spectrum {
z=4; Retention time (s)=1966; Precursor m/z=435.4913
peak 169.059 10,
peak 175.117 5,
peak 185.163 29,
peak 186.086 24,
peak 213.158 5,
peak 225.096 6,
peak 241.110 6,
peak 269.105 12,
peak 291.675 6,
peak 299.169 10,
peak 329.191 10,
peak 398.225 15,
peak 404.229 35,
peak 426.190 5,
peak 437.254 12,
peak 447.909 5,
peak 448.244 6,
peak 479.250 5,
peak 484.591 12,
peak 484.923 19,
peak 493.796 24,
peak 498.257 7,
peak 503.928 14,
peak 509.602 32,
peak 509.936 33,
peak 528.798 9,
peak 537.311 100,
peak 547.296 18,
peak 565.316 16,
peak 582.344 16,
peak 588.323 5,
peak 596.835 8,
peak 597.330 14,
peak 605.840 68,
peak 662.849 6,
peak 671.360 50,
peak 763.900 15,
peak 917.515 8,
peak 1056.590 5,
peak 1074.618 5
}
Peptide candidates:
1) VLGQMHSLYKPRPGR | firm, 99%
Formula: C77H127N25O19S
Precursor mass error: -5.7 ppm
Bonds covered: 10 of 14
Precursor neutral mass: 1737.936 Da
Annotated peaks: 175.117 = y1, 329.191 = y3, 582.344 = y5, 291.675 = y5(2+), 437.254 = y7(2+), 493.796 = y8(2+), 537.311 = y9(2+), 605.840 = y10(2+), 404.229 = y10(3+), 671.360 = y11(2+), 447.909 = y11(3+), 763.900 = y13(2+), 509.602 = y13(3+), 547.296 = y14(3+), 213.158 = b2, 565.316 = y5-NH3, 1056.590 = y9-NH3, 528.798 = y9-NH3(2+), 596.835 = y10-H2O(2+), 597.330 = y10-NH3(2+), 662.849 = y11-NH3(2+), 185.163 = a2, 186.086 = internal-GQ, 225.096 = internal-HS, 241.110 = internal-MH-CO, 269.105 = internal-MH, 299.169 = internal-LGQ, 448.244 = y11(3+)+i, 509.936 = y13(3+)+i

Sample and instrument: Digest: trypsin. MS/MS on Orbitrap Fusion Lumos, fragmentation by HCD.